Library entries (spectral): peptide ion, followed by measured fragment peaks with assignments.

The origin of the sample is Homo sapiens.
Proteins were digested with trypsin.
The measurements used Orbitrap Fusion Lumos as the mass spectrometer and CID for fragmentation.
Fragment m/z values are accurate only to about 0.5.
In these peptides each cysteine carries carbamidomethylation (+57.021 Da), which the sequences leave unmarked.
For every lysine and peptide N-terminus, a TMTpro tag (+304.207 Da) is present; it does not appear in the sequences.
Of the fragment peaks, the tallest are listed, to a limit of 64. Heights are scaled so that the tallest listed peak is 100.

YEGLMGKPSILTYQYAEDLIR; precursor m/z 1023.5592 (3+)
• 451.34 → 21
• 588.89 → 18
• 597.36 → 18 b2+
• 694.38 → 73 b7++
• 695.05 → 88
• 767.41 → 21 b4+
• 787.00 → 17
• 842.95 → 15
• 843.46 → 22 b10++
• 879.41 → 15 y7+
• 880.50 → 20 b5-H2O+
• 898.44 → 26 b5+
• 899.53 → 26 b11++
• 900.03 → 36
• 900.63 → 21
• 972.47 → 17
• 990.49 → 15 y8-NH3+
• 997.52 → 17
• 1002.87 → 28
• 1086.58 → 29 y16++ or b14-H2O++
• 1087.21 → 23
• 1096.03 → 17 b14++
• 1096.48 → 15
• 1139.07 → 18
• 1152.13 → 15
• 1152.76 → 20
• 1159.71 → 18
• 1170.64 → 21 y9+
• 1171.63 → 18 y9+ 13C
• 1188.75 → 17
• 1227.72 → 17 y19-H2O++
• 1228.68 → 19
• 1232.48 → 33
• 1233.53 → 19
• 1237.23 → 31
• 1237.70 → 20
• 1271.68 → 35 y10+
• 1272.69 → 34 y10+ 13C
• 1292.82 → 26
• 1301.64 → 19 y20++
• 1311.74 → 16
• 1312.85 → 36
• 1335.05 → 47 b18++
• 1335.78 → 33
• 1384.70 → 29 y11+
• 1385.73 → 24 y11+ 13C
• 1386.64 → 16
• 1387.83 → 21 b7+
• 1420.70 → 19
• 1421.19 → 18
• 1448.22 → 20 b20++
• 1454.71 → 31
• 1455.28 → 100
• 1455.77 → 71
• 1456.25 → 49
• 1456.71 → 71
• 1457.22 → 79
• 1457.75 → 95
• 1458.22 → 66
• 1458.73 → 35
• 1459.21 → 22
• 1681.86 → 49 y14+
• 1682.87 → 72
• 1683.79 → 33
Probability correct: 99%

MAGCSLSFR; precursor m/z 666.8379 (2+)
• 305.23 → 6
• 392.24 → 5 y3-NH3+
• 408.30 → 5 a1+
• 409.16 → 3
• 429.11 → 5
• 436.29 → 21 b1+
• 497.27 → 2
• 507.35 → 8 b2+
• 564.27 → 4 b3+
• 609.37 → 4 y5+
• 612.41 → 2
• 621.46 → 11
• 631.39 → 2
• 642.97 → 3
• 645.86 → 5
• 646.40 → 2
• 648.89 → 2
• 651.86 → 5
• 657.98 → 19 precursor-H2O++
• 678.98 → 3
• 724.36 → 7 b4+
• 769.38 → 2 y6+
• 793.44 → 3 b5-H2O+
• 811.42 → 8 b5+
• 826.37 → 11 y7+
• 827.34 → 2 y7+ 13C
• 835.94 → 9
• 837.02 → 4
• 837.50 → 4
• 837.89 → 3
• 896.46 → 3 a6+
• 897.44 → 38 y8+
• 898.45 → 10 y8+ 13C
• 906.46 → 4 b6-H2O+
• 924.50 → 13 b6+
• 925.47 → 3 b6+ 13C
• 993.50 → 6 b7-H2O+
• 1011.57 → 15 b7+
• 1012.53 → 3 b7+ 13C
• 1028.46 → 6
• 1100.51 → 7
• 1101.55 → 5
• 1103.55 → 10
• 1104.55 → 2
• 1140.61 → 9 b8-H2O+
• 1141.56 → 2 b8-H2O+ 13C
• 1154.62 → 3
• 1155.59 → 3
• 1158.60 → 5 b8+
• 1171.64 → 48
• 1172.62 → 100
• 1173.58 → 31
• 1174.59 → 30
• 1175.02 → 2
• 1175.57 → 39
• 1176.52 → 21
• 1177.58 → 56
• 1178.58 → 23
• 1179.48 → 3
• 1200.58 → 5
• 1201.55 → 3
• 1202.55 → 3
• 1203.49 → 2
• 1206.58 → 2
Probability correct: 99%

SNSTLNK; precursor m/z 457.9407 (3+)
• 189.12 → 6
• 194.67 → 5
• 226.21 → 4
• 228.16 → 4
• 283.26 → 7
• 305.28 → 4
• 330.26 → 6
• 330.79 → 11
• 338.80 → 14 b4-H2O++
• 339.74 → 15 y3++
• 340.40 → 3
• 347.79 → 12 b4++
• 367.22 → 4
• 372.74 → 3
• 376.25 → 3
• 383.70 → 6
• 386.29 → 10
• 386.96 → 6
• 388.36 → 32
• 389.63 → 38
• 395.39 → 80 b5-H2O++
• 403.74 → 3
• 404.40 → 33 b5++
• 405.45 → 3
• 417.04 → 3
• 421.32 → 3
• 423.10 → 7
• 425.75 → 7
• 426.44 → 3
• 429.16 → 11
• 431.32 → 3
• 431.72 → 3
• 434.51 → 16
• 435.29 → 3
• 437.26 → 10
• 440.33 → 81
• 443.20 → 10
• 443.80 → 15
• 444.36 → 4
• 446.25 → 100
• 451.32 → 41 y1+
• 451.93 → 66 precursor-H2O+++
• 452.39 → 41
• 470.33 → 3
• 490.37 → 13
• 548.31 → 4 y2-NH3+
• 562.26 → 4
• 563.84 → 8
• 564.42 → 5
• 565.39 → 55 y2+
• 566.32 → 9 y2+ 13C
• 583.94 → 4
• 591.92 → 3
• 592.37 → 24
• 592.90 → 9
• 606.30 → 3
• 619.41 → 9
• 620.38 → 3
• 643.36 → 3
• 677.37 → 4
• 678.39 → 16 y3+
• 679.33 → 3 y3+ 13C
• 694.40 → 23 b4+
• 695.37 → 5 b4+ 13C
Probability correct: 95%

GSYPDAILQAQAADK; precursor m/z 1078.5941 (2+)
• 449.17 → 14 b2+
• 451.33 → 60 y1+
• 566.38 → 38 y2+
• 584.36 → 13 a3+
• 594.38 → 21 b3-H2O+
• 612.32 → 43 b3+
• 637.44 → 20 y3+
• 694.33 → 13
• 708.42 → 23 y4+
• 709.43 → 14 b4+
• 819.61 → 18
• 824.44 → 100 b5+
• 825.38 → 28 b5+ 13C
• 836.50 → 28 y5+
• 895.36 → 28 b6+
• 907.53 → 67 y6+
• 963.48 → 14
• 964.06 → 12
• 964.49 → 11
• 980.56 → 12 a7+
• 988.67 → 13
• 1001.61 → 11
• 1008.54 → 85 b7+
• 1009.01 → 10
• 1009.52 → 30
• 1017.57 → 17 y7-H2O+
• 1018.54 → 19 y7-NH3+
• 1024.75 → 14
• 1034.49 → 67
• 1035.08 → 11
• 1035.61 → 45 y7+
• 1036.51 → 12 y7+ 13C
• 1040.28 → 10
• 1045.45 → 10
• 1046.38 → 19
• 1052.21 → 13
• 1055.67 → 16
• 1113.67 → 10
• 1121.69 → 44 b8+
• 1122.61 → 23 b8+ 13C
• 1123.11 → 10
• 1138.64 → 12
• 1148.69 → 82 y8+
• 1149.67 → 26 y8+ 13C
• 1249.69 → 36 b9+
• 1250.72 → 22 b9+ 13C
• 1261.71 → 15 y9+
• 1320.65 → 45 b10+
• 1321.13 → 11
• 1321.72 → 10
• 1332.75 → 93 y10+
• 1333.75 → 35 y10+ 13C
• 1448.70 → 52 b11+
• 1449.80 → 19 b11+ 13C
• 1519.79 → 32 b12+
• 1544.86 → 58 y12+
• 1545.62 → 19
• 1545.94 → 16
• 1590.80 → 28 b13+
• 1705.89 → 64 b14+
• 1706.91 → 30 b14+ 13C
• 1997.10 → 11
• 1997.78 → 12
• 1999.91 → 25
Probability correct: 99%